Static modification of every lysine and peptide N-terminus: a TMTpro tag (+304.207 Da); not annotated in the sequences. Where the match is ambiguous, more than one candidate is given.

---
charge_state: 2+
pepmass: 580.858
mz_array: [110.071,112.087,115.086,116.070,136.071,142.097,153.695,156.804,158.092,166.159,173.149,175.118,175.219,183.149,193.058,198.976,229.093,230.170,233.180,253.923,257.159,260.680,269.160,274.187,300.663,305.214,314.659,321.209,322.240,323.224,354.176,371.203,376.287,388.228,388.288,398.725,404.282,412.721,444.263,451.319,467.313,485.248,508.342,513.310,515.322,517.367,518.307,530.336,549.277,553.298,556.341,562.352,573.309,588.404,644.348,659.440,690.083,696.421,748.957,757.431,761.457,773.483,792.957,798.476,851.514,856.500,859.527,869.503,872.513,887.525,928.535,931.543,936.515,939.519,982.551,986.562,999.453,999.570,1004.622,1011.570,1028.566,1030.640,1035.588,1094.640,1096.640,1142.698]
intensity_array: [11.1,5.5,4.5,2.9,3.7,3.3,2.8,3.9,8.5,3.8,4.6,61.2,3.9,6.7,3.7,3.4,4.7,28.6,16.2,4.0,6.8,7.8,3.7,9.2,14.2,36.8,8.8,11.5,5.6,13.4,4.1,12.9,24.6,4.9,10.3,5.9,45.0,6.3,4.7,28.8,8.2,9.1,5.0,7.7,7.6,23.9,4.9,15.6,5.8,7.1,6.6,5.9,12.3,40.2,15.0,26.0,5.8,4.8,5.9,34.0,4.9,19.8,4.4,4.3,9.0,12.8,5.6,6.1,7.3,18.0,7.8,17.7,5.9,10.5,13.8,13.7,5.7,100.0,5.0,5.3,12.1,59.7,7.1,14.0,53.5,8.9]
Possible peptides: {"VLAANNVR": 0.99}
Chemical formula: C44[13C]7H90N14[15N]2O14
Calculated mass: 1159.6998 Da
Explained intensity: 37%
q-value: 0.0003
Observed mass: 1159.701 Da
Ions assigned: y1 = 175.118 | y2 = 274.187 | y3 = 388.228 | y5 = 573.309 | y6 = 644.348 | y7 = 757.431 | b1 = 404.282 | b2 = 517.367 | b3 = 588.404 | b4 = 659.440 | b5 = 773.483 | b6 = 887.525 | y1-17 = 158.092 | y2-17 = 257.159 | y3-17 = 371.203 | y4-17 = 485.248 | a1 = 376.287 | a6 = 859.527 | imm R-17 = 112.087 | tag ion = 305.214

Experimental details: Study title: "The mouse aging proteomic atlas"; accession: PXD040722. Derived from Mus musculus. Recorded for this sample: strain: C57BL/6J; genotype: wild type; mixed in run: ages 6, 15, 24 and 30 months. Proteins were proteolysed with trypsin. Instrument for these spectra: Orbitrap Fusion Lumos.